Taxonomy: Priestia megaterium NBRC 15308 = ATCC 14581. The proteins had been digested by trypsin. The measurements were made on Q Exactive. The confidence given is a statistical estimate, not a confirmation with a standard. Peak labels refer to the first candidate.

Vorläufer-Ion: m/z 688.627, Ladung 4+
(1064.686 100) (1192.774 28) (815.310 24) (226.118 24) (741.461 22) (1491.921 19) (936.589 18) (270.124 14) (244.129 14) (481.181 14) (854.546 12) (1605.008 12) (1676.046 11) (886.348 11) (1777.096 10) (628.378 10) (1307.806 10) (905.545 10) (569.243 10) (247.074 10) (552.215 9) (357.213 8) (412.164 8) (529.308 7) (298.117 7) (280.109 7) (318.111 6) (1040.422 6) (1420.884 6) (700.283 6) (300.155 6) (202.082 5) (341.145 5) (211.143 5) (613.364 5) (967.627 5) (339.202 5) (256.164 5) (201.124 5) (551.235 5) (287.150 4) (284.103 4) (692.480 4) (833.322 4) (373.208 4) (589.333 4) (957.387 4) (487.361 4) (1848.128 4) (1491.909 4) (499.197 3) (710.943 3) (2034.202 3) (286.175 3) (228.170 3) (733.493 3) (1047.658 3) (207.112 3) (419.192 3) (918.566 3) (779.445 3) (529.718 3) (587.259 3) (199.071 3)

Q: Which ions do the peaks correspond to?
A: int NS 202.082 | int PL 211.143 | int DK 244.129 | int MD 247.074 | int AIA 256.164 | int TAI 286.175 | a2 287.150 | b2-NH3 298.117 | int ALD 300.155 | int AMD 318.111 | int LDK 357.213 | y3 373.208 | b3-NH3 412.164 | b4-NH3 499.197 | y4 529.308 | b5-H2O 569.243 | b5 587.259 | y5 628.378 | int PLILVR 692.480 | b6-H2O 700.283 | y12++ 710.943 | y6 741.461 | b7-H2O 815.310 | b7 833.322 | y7 854.546 | b8-H2O 886.348 | b9-H2O 957.387 | y8 967.627 | y9-NH3 1047.658 | y9 1064.686 | y10 1192.774 | y11 1307.806 | y12 1420.884 | y13 1491.921 | y14 1605.008 | y15 1676.046 | y16 1777.096 | y17 1848.128 | y19 2034.202

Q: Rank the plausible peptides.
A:
  QWNSAMDAATAIALDKPLILVRPEK (confidence 0.99)

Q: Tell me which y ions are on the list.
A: y3, y4, y5, y6, y7, y8, y9, y10, y11, y12, y13, y14, y15, y16, y17 and y19.

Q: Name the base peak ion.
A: m/z 1064.686: y9, the last 9 residues (PLILVRPEK), charge 1+.

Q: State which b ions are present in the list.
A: b5 and b7.